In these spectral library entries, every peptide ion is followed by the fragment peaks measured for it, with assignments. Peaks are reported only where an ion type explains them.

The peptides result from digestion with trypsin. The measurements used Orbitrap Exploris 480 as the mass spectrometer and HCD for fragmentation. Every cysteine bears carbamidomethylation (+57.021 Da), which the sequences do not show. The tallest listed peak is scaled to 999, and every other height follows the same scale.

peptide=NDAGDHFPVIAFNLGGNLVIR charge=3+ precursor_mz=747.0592
120.081 873 immonium F
175.119 133 y1
202.082 98 a2
262.118 84 internal-FN
288.206 89 y2
477.210 114 b9++
569.265 117 b11++
671.418 141 y6
728.441 999 y7
756.367 108 b14++
757.291 292 b7
841.527 246 y8
953.409 375 b9
955.569 305 y9
1066.497 130 b10
1102.635 203 y10
1137.532 287 b11
Match confidence: 99%

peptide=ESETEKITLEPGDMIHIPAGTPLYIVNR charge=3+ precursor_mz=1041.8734
110.071 251 immonium H
175.119 18 y1
223.155 50 internal-IH-CO
231.097 15 internal-ET
251.150 55 internal-IH
270.108 51 internal-PGD
328.113 17 b3-H2O
401.148 17 internal-PGDM
429.160 25 b4-H2O
514.233 20 internal-PGDMI
558.202 29 b5-H2O
576.213 27 b5
600.839 23 y11++
651.291 55 internal-PGDMIH
704.308 19 b6
715.339 30 b13++
725.908 24 y13++
780.859 22 b14++
799.381 25 b7-H2O
817.393 77 b7
874.515 48 y7
896.920 58 b16-H2O++
900.428 18 b8-H2O
905.928 229 b16++
918.438 30 b8
953.461 16 b17-H2O++
962.470 110 b17++
982.524 56 y18++
1013.515 23 b9-H2O
1031.527 36 b9
1032.585 30 y9
1035.866 16 p-H2O+++
1038.031 20 y19-H2O++
1103.606 24 y10
1142.561 35 b10-H2O
1154.107 45 y21++
1160.563 83 b10
1182.656 16 y11-H2O
1183.652 17 y11-NH3
1200.671 999 y11
1210.655 47 y22++
1274.694 17 y23++
1313.758 86 y12
1429.669 26 b13
1450.812 48 y13
1560.716 24 b14
1655.787 23 b15-H2O
1673.793 100 b15
Match confidence: 99%

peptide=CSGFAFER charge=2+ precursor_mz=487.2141
112.087 30 immonium R-NH3
120.081 393 immonium F
133.043 546 a1
158.092 36 y1-NH3
175.119 316 y1
177.102 55 internal-GF-CO
191.118 37 internal-FA-CO
205.098 30 internal-GF
219.113 39 internal-FA
220.075 418 a2
230.059 56 b2-H2O
248.070 194 b2
276.134 57 internal-GFA
277.119 40 internal-FE
287.081 116 b3-H2O
287.135 70 y2-NH3
292.130 39 internal-SGF
304.161 112 y2
305.091 160 b3
434.204 58 y3-NH3
451.229 274 y3
478.207 66 p-H2O++
505.240 25 y4-NH3
522.267 615 y4
669.336 277 y5
709.333 32 y6-NH3
726.357 999 y6
795.378 46 y7-H2O
813.388 599 y7
Match confidence: 99%

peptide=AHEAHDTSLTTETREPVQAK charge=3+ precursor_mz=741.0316
110.071 222 immonium H
129.102 243 y1-H2O
130.086 179 y1-NH3
147.112 255 y1
181.108 203 a2
200.139 54 y2-H2O
209.103 999 b2
218.149 299 y2
253.093 89 internal-HD
267.109 62 internal-HE
320.135 100 b3-H2O
328.197 65 y3-H2O
329.181 102 y3-NH3
338.145 585 b3
346.207 100 y3
409.181 215 b4
416.171 58 b8-H2O++
425.176 96 b8++
453.171 59 internal-EAHD
464.763 117 y8++
518.246 81 a5
542.328 115 y5
546.240 92 b5
661.267 114 b6
671.667 48 y18+++
717.352 198 y19+++
730.393 53 y13++
735.360 111 p-NH3+++
780.912 117 y14++
838.428 181 y15++
840.381 124 b15++
888.909 64 b16++
897.952 47 y16-H2O++
898.441 76 y16-NH3++
906.956 311 y16++
928.519 85 y8
933.965 55 y17-NH3++
938.442 239 b17++
942.474 331 y17++
997.988 118 y18-H2O++
1002.472 221 b18++
1006.994 353 y18++
1037.989 98 b19++
1057.564 67 y9
1158.605 120 y10
1242.633 52 y11-NH3
1259.657 138 y11
1372.739 48 y12
1459.761 73 y13
1560.817 76 y14
Match confidence: 99%

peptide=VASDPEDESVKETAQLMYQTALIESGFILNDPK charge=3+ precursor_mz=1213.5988
120.081 371 immonium F
129.102 281 y1-H2O
136.076 447 immonium Y
143.118 171 a2
171.113 488 b2
244.165 999 y2
292.129 170 internal-YQ
355.160 214 b4-H2O
359.192 184 y3
414.236 209 internal-TAQL
471.172 196 internal-PEDE
473.235 229 y4
586.319 314 y5
699.406 235 y6
846.473 312 y7
850.403 303 b16++
903.488 722 y8
990.527 807 y9
1011.426 162 b10-H2O
1101.557 189 y10-H2O
1103.008 233 b20-H2O++
1119.565 928 y10
1232.655 868 y11
1345.739 614 y12
1416.768 292 y13
1458.667 345 b14
1517.824 248 y14
1518.822 367 y14 isotope
Match confidence: 99%

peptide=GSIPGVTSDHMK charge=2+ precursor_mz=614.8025
110.071 156 immonium H
127.050 21 b2-H2O
127.086 39 internal-PG-CO
129.102 142 y1-H2O
130.086 38 y1-NH3
145.061 20 b2
147.113 72 y1
155.081 289 internal-PG
201.123 26 internal-SI
230.150 23 a3
240.134 178 b3-H2O
254.149 115 internal-PGV
269.106 32 internal-HM
278.153 67 y2
337.187 31 b4-H2O
355.198 26 b4
415.212 153 y3
437.708 30 y8++
441.172 27 internal-TSDH
477.228 124 y9-H2O++
486.234 999 y9++
530.239 45 y4
557.256 79 internal-PGVTSD
617.271 109 y5
700.309 40 y6-H2O
718.318 357 y6
817.386 149 y7
856.397 42 y8-H2O
874.408 472 y8
953.450 79 y9-H2O
971.460 911 y9
Match confidence: 99%